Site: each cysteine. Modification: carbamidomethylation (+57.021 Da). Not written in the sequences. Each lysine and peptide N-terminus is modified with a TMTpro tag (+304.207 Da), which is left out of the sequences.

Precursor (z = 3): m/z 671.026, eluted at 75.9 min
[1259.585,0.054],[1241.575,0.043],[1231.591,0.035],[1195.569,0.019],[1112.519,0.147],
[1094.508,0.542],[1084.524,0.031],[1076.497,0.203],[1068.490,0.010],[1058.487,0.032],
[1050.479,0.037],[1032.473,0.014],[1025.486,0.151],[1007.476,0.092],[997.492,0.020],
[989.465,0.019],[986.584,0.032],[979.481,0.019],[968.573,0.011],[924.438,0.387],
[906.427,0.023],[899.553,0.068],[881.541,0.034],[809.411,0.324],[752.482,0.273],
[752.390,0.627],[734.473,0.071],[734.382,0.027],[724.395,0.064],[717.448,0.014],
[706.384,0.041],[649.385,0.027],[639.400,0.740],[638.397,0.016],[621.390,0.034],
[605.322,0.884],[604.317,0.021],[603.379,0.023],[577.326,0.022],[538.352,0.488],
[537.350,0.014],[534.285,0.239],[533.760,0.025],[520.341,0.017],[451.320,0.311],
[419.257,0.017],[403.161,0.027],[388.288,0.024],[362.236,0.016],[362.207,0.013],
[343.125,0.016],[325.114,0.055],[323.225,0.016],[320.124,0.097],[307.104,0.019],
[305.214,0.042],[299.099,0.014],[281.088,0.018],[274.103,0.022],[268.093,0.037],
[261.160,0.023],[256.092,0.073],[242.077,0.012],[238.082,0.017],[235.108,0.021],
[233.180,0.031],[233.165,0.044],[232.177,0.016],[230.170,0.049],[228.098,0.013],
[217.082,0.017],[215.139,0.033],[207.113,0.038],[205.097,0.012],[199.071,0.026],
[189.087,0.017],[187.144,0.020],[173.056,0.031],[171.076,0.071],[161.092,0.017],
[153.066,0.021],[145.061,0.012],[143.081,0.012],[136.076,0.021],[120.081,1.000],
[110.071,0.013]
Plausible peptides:
1) GGDAFGDTSFLTSK (0.99)
Mods: only the fixed ones | Monoisotopic mass: 2010.0555 Da | Matched intensity: 89% | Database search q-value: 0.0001 | Source protein: CDC42 effector protein (Rho GTPase binding) 4 (Predicted), isoform CRA_a (Cdc42ep4, A0A8I5Y758) | Protein positions: 43-56 | Species: Rattus norvegicus | Neutral mass: 2010.056 Da
Explained peaks: 120.081 (imm F) | 145.061 (internal GD-CO) | 161.092 (internal TS-CO) | 171.076 (internal TS-H2O) | 173.056 (internal GD) | 187.144 (internal LT-CO) | 189.087 (internal TS) | 199.071 (internal DT-H2O) | 205.097 (internal FG) | 207.113 (internal SF-CO) | 215.139 (internal LT) | 217.082 (internal DT) | 233.165 (internal FL-CO) | 235.108 (internal SF) | 256.092 (internal GDT-H2O) | 261.160 (internal FL) | 274.103 (internal GDT) | 305.214 (cleaved tag) | 320.124 (internal FGD) | 362.207 (internal FLT) | 362.236 (b1) | 419.257 (b2) | 451.320 (y1) | 520.341 (y2-H2O) | 534.285 (b3) | 538.352 (y2) | 577.326 (a4) | 605.322 (b4) | 621.390 (y3-H2O) | 639.400 (y3) | 724.395 (a5) | 734.382 (b5-H2O) | 734.473 (y4-H2O) | 752.390 (b5) | 752.482 (y4) | 809.411 (b6) | 881.541 (y5-H2O) | 899.553 (y5) | 906.427 (b7-H2O) | 924.438 (b7) | 968.573 (y6-H2O) | 986.584 (y6) | 997.492 (a8) | 1007.476 (b8-H2O) | 1025.486 (b8) | 1084.524 (a9) | 1094.508 (b9-H2O) | 1112.519 (b9) | 1231.591 (a10) | 1241.575 (b10-H2O) | 1259.585 (b10)

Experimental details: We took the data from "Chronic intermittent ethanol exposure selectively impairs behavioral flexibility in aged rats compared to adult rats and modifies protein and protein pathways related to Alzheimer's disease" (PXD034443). The sample originates from Rattus norvegicus. Experimental condition: material: hippocampus; time: aged (70 weeks old at start); tmt mix: ethanol gavage and water gavage rats; fraction: 3. Protein cleavage by trypsin. Run on Q Exactive HF.